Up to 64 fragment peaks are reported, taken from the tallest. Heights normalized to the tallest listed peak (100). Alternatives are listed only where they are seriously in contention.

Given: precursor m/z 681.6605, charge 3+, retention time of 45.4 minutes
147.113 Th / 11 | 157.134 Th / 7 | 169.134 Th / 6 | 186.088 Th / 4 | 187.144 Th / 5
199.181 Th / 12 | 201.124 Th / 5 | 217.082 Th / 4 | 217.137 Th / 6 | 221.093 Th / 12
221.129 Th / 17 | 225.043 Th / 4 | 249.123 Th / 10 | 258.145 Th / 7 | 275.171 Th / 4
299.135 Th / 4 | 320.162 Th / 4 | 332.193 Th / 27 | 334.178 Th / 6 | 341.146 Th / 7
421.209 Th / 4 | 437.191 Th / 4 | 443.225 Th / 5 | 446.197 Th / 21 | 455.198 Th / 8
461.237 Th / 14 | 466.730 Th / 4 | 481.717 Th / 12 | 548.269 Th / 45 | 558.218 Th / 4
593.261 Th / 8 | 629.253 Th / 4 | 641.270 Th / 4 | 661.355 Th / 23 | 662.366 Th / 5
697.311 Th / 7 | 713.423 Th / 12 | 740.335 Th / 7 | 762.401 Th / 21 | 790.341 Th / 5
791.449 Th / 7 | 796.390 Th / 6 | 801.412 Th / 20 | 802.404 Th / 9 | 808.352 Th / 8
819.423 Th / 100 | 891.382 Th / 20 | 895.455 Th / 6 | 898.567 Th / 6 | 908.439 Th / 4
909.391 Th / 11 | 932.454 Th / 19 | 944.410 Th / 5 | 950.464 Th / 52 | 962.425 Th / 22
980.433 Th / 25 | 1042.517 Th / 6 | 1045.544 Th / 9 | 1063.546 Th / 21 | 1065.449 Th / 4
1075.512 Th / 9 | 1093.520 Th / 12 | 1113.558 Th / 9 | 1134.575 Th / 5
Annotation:
147.11 → y1
275.17 → y2
332.19 → y3
461.24 → y4
548.27 → y5
661.36 → y6
762.40 → y7
819.42 → y8
950.46 → y9
1063.55 → y10
1134.58 → y11
221.09 → b2
334.18 → b3
421.21 → b4
593.26 → b6
808.35 → b8
909.39 → b9
980.43 → b10
1093.52 → b11
258.15 → y2-NH3
443.23 → y4-H2O
801.41 → y8-H2O
802.40 → y8-NH3
932.45 → y9-H2O
466.73 → y9-H2O 2+
1045.54 → y10-H2O
790.34 → b8-H2O
891.38 → b9-H2O
962.43 → b10-H2O
1075.51 → b11-H2O
186.09 → int. GQ
201.12 → int. LS
217.08 → int. SE
Sequences that fit:
1. YGLSGDSQTALMGTLSEGQK, firm, 99%
Precursor error: -1.4 ppm
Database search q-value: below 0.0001
Taxon: Gibberella zeae
Neutral mass: 2041.960 Da
Order not shown by the fragments: Y1-G2, G5-D6, S7-Q8

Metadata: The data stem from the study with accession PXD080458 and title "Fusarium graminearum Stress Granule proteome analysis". Species: Fusarium graminearum. Recorded for this sample: extract: stress granule-enriched fraction. The digesting enzyme was trypsin. Tandem mass spectra were obtained on Q Exactive.